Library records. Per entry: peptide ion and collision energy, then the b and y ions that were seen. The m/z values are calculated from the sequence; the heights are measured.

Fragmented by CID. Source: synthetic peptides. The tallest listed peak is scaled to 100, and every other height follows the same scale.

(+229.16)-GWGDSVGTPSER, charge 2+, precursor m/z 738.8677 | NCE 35
```text
m/z 287.192: 5 "b(1)"
m/z 473.271: 8 "b(2)"
m/z 488.246: 12 "y(4)"
m/z 530.292: 3 "b(3)"
m/z 589.294: 2 "y(5)"
m/z 645.319: 100 "b(4)"
m/z 646.315: 27 "y(6)"
m/z 732.351: 4 "b(5)"
m/z 745.384: 2 "y(7)"
m/z 831.420: 11 "b(6)"
m/z 832.416: 92 "y(8)"
m/z 888.441: 7 "b(7)"
m/z 947.443: 3 "y(9)"
m/z 989.489: 24 "b(8)"
m/z 1004.464: 11 "y(10)"
m/z 1173.574: 2 "b(10)"
m/z 1190.544: 5 "y(11)"
m/z 1302.616: 13 "b(11)"
```

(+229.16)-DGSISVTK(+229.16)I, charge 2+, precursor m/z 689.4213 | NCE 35
```text
m/z 345.197: 22 "b(1)"
m/z 402.219: 7 "b(2)"
m/z 488.816: 3 "y(7)^2+"
m/z 489.251: 49 "b(3)"
m/z 517.326: 1 "y(8)^2+"
m/z 590.407: 37 "y(3)"
m/z 602.335: 35 "b(4)"
m/z 623.874: 100 "b(8)^2+"
m/z 776.508: 51 "y(5)"
m/z 788.435: 16 "b(6)"
m/z 889.483: 28 "b(7)"
m/z 976.624: 8 "y(7)"
m/z 1033.646: 35 "y(8)"
```

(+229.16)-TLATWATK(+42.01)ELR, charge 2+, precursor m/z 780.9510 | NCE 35
```text
m/z 288.203: 24 "y(2)"
m/z 331.218: 25 "b(1)"
m/z 417.246: 4 "y(3)"
m/z 444.302: 32 "b(2)"
m/z 515.339: 36 "b(3)"
m/z 572.832: 7 "b(8)^2+"
m/z 587.351: 7 "y(4)"
m/z 616.387: 29 "b(4)"
m/z 637.353: 2 "b(9)^2+"
m/z 688.399: 15 "y(5)"
m/z 759.436: 100 "y(6)"
m/z 802.466: 12 "b(5)"
m/z 873.503: 27 "b(6)"
m/z 945.515: 31 "y(7)"
m/z 974.551: 20 "b(7)"
m/z 1046.563: 46 "y(8)"
m/z 1117.600: 40 "y(9)"
m/z 1144.656: 6 "b(8)"
m/z 1230.684: 29 "y(10)"
m/z 1273.699: 29 "b(9)"
m/z 1386.783: 8 "b(10)"
```

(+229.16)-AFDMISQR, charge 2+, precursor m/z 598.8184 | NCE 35
```text
m/z 175.119: 3 "y(1)"
m/z 301.207: 8 "b(1)"
m/z 303.178: 2 "y(2)"
m/z 390.210: 3 "y(3)"
m/z 448.276: 7 "b(2)"
m/z 503.294: 4 "y(4)"
m/z 563.303: 100 "b(3)"
m/z 634.334: 98 "y(5)"
m/z 694.343: 26 "b(4)"
m/z 749.361: 7 "y(6)"
m/z 807.427: 27 "b(5)"
m/z 894.459: 9 "b(6)"
m/z 896.429: 13 "y(7)"
m/z 1022.518: 8 "b(7)"
```

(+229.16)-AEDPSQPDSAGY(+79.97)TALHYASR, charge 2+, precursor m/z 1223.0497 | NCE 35
```text
m/z 430.250: 9 "b(2)"
m/z 496.251: 4 "y(4)"
m/z 545.277: 100 "b(3)"
m/z 633.310: 6 "y(5)"
m/z 688.803: 4 "y(12)^2+"
m/z 729.362: 5 "b(5)"
m/z 746.394: 7 "y(6)"
m/z 794.843: 4 "y(14)^2+"
m/z 817.432: 17 "y(7)"
m/z 857.420: 21 "b(6)"
m/z 858.872: 5 "y(15)^2+"
m/z 902.389: 1 "y(16)^2+"
m/z 918.479: 10 "y(8)"
m/z 950.915: 4 "y(17)^2+"
m/z 954.473: 5 "b(7)"
m/z 975.428: 8 "b(16)^2+"
m/z 1008.428: 4 "y(18)^2+"
m/z 1056.959: 2 "b(17)^2+"
m/z 1069.500: 58 "b(8)"
m/z 1072.950: 6 "y(19)^2+"
m/z 1092.478: 4 "b(18)^2+"
m/z 1135.994: 7 "b(19)^2+"
m/z 1156.532: 21 "b(9)"
m/z 1161.509: 15 "y(9)"
m/z 1284.591: 1 "b(11)"
m/z 1289.567: 4 "y(11)"
m/z 1376.599: 43 "y(12)"
m/z 1491.626: 2 "y(13)"
m/z 1527.620: 3 "b(12)"
m/z 1588.679: 22 "y(14)"
m/z 1628.668: 1 "b(13)"
m/z 1699.705: 4 "b(14)"
m/z 1803.770: 20 "y(16)"
m/z 1812.789: 6 "b(15)"
m/z 1900.823: 55 "y(17)"
m/z 1949.848: 4 "b(16)"
```

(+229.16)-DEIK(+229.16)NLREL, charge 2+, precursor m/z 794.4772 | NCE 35
```text
m/z 345.197: 12 "b(1)"
m/z 417.246: 2 "y(3)"
m/z 474.240: 9 "b(2)"
m/z 501.319: 4 "y(6)^2+"
m/z 529.816: 2 "b(5)^2+"
m/z 530.330: 6 "y(4)"
m/z 557.861: 13 "y(7)^2+"
m/z 586.358: 4 "b(6)^2+"
m/z 587.324: 4 "b(3)"
m/z 622.382: 100 "y(8)^2+"
m/z 644.373: 8 "y(5)"
m/z 664.409: 33 "b(7)^2+"
m/z 728.930: 32 "b(8)^2+"
m/z 944.582: 4 "b(4)"
m/z 1001.630: 6 "y(6)"
m/z 1058.625: 4 "b(5)"
m/z 1114.715: 10 "y(7)"
m/z 1171.709: 4 "b(6)"
m/z 1243.757: 10 "y(8)"
```

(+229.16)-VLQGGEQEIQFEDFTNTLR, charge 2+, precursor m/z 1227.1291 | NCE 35
```text
m/z 389.251: 4 "y(3)"
m/z 442.323: 22 "b(2)"
m/z 503.294: 4 "y(4)"
m/z 570.381: 33 "b(3)"
m/z 571.777: 6 "y(9)^2+"
m/z 604.341: 6 "y(5)"
m/z 627.403: 12 "b(4)"
m/z 684.424: 12 "b(5)"
m/z 692.349: 4 "y(11)^2+"
m/z 751.410: 100 "y(6)"
m/z 756.870: 4 "y(12)^2+"
m/z 813.467: 35 "b(6)"
m/z 866.437: 33 "y(7)"
m/z 885.421: 4 "y(14)^2+"
m/z 913.931: 10 "y(15)^2+"
m/z 941.525: 27 "b(7)"
m/z 942.442: 16 "y(16)^2+"
m/z 995.479: 20 "y(8)"
m/z 1006.471: 4 "y(17)^2+"
m/z 1063.013: 16 "y(18)^2+"
m/z 1070.568: 78 "b(8)"
m/z 1142.548: 41 "y(9)"
m/z 1183.652: 73 "b(9)"
m/z 1270.606: 20 "y(10)"
m/z 1311.711: 39 "b(10)"
m/z 1383.690: 39 "y(11)"
m/z 1458.779: 14 "b(11)"
m/z 1512.733: 16 "y(12)"
m/z 1587.822: 24 "b(12)"
m/z 1640.792: 14 "y(13)"
m/z 1702.849: 57 "b(13)"
m/z 1769.834: 6 "y(14)"
m/z 1826.856: 8 "y(15)"
m/z 1849.917: 6 "b(14)"
m/z 1883.877: 29 "y(16)"
m/z 1950.965: 4 "b(15)"
```